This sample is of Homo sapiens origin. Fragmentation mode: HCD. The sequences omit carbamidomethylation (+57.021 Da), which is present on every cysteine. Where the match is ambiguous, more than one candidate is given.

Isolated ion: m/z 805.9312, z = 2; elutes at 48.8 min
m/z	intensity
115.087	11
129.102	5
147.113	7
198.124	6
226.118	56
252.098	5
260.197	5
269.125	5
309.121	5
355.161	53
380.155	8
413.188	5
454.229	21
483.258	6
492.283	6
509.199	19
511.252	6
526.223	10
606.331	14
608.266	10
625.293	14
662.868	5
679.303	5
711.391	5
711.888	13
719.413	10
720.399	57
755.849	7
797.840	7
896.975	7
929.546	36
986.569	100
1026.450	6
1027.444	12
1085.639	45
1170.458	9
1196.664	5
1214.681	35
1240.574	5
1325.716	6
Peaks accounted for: [(129.10, "y1-H2O"), (147.11, "y1"), (198.12, "PQ-CO internal"), (226.12, "PQ internal"), (252.10, "b3-NH3"), (260.20, "y2"), (269.13, "b3"), (355.16, "PQE internal"), (380.16, "b4-NH3"), (454.23, "PQEV internal"), (492.28, "y4"), (509.20, "b5-NH3"), (511.25, "PQEVG internal"), (526.22, "b5"), (606.33, "y5"), (608.27, "b6-NH3"), (625.29, "b6"), (662.87, "y12-H2O++"), (711.39, "y13-H2O++"), (711.89, "y13-NH3++"), (719.41, "y6"), (720.40, "y13++"), (929.55, "y8"), (986.57, "y9"), (1085.64, "y10"), (1196.66, "y11-H2O"), (1214.68, "y11"), (1325.72, "y12-NH3")]
Sequences that fit:
- GNPQEVGPLLNTMIK [99%]
PTMs: none | Error: -1.2 ppm | Bonds covered: 11 of 14 | Protein match: Hypoxia-inducible factor 1-alpha inhibitor (HIF1AN, Q9NWT6) | Position in protein: 331-345